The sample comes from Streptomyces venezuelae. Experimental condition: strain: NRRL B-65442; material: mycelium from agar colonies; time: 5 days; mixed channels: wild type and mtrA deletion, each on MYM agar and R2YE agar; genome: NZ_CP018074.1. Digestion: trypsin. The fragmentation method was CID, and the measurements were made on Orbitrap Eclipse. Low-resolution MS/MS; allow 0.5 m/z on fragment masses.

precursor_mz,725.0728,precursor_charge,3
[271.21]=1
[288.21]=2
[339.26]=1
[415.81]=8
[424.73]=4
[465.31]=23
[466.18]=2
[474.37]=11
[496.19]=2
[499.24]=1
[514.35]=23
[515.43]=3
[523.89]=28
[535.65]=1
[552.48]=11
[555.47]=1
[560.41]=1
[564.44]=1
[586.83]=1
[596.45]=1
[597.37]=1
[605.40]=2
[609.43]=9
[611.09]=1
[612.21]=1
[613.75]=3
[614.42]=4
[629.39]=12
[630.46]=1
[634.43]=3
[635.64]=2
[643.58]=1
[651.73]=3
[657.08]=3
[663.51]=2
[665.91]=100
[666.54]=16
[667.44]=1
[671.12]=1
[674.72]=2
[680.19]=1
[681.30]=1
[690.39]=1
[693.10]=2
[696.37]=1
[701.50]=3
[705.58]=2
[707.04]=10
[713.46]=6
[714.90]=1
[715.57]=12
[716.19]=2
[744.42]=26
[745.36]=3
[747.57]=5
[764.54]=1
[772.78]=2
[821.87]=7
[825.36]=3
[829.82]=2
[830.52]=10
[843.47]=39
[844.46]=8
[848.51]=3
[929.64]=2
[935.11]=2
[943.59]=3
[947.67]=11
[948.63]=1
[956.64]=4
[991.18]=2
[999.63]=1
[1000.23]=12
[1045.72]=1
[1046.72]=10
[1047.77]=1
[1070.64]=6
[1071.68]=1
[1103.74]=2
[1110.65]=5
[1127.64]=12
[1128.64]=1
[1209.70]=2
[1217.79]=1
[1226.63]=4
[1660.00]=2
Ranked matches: {"(+304.21)-ETVITVVGNLVDDPELR": "99%"}
Mods: a TMTpro tag on the N-terminus | Monoisotopic mass: 2172.1963 Da | Mass error: +0.1 ppm | Intensity explained: 74% | Backbone bonds with an ion: 13 of 16 | Measured neutral mass: 2172.197 Da | Specificity: one end was not made by the enzyme | Order not shown by the fragments: E1-V3, P14-E15
Annotation:
y4	514.35
y5	629.39
y6	744.42
y7	843.47
y8	956.64
y9	1070.64
y10	1127.64
y11	1226.63
y11^2	613.75
b3	634.43
b4	747.57
b5	848.51
b6	947.67
b6^2	474.37
b7	1046.72
b7^2	523.89
b8	1103.74
b8^2	552.48
b9	1217.79
b9^2	609.43
b10^2	665.91
b11^2	715.57
b13	1660.00
b15^2	943.59
b16^2	1000.23
y10-NH3	1110.65
y11-NH3	1209.70
b10-H2O^2	657.08
b16-H2O^2	991.18
b5-H2O or b13^2	830.52
y4 13C	515.43
y5 13C	630.46
y6 13C	745.36
y7 13C	844.46
b6 13C	948.63
b7 13C	1047.77
y9 13C	1071.68
y10 13C	1128.64